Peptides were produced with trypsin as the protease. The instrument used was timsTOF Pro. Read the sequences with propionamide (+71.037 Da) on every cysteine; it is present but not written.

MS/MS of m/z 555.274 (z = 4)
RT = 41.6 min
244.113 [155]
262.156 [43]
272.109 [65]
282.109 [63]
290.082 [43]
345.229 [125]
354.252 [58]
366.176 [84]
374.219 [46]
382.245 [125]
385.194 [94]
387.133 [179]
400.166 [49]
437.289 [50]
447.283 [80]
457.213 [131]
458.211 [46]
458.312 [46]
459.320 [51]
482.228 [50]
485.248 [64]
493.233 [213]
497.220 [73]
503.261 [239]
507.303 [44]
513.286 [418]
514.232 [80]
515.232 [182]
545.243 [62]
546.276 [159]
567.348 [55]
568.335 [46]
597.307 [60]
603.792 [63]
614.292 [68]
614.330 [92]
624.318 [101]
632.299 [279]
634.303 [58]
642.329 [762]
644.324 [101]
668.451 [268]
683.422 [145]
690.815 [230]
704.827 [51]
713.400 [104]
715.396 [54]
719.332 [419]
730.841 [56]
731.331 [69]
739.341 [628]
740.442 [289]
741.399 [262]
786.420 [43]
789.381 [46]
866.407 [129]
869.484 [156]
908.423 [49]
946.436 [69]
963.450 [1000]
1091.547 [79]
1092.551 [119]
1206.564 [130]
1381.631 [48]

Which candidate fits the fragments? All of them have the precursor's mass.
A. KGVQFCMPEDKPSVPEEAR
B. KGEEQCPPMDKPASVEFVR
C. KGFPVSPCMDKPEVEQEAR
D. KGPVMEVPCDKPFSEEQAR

The answer is D.

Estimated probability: 99%
Labelled peaks: 374.219 [y3], 503.261 [y4], 632.299 [y5], 719.332 [y6], 866.407 [y7], 963.450 [y8], 482.228 [y8(2+)], 1091.547 [y9], 546.276 [y9(2+)], 1206.564 [y10], 603.792 [y10(2+)], 690.815 [y11(2+)], 739.341 [y12(2+)], 493.233 [y12(3+)], 382.245 [b4], 513.286 [b5], 642.329 [b6], 741.399 [b7], 485.248 [y4-H2O], 614.292 [y5-H2O], 946.436 [y8-NH3], 624.318 [b6-H2O], 354.252 [a4], 614.330 [a6], 713.400 [a7], 290.082 [int. CD], 385.194 [int. GPVM], 387.133 [int. PCD], 457.213 [int. PVME], 515.232 [int. PCDK]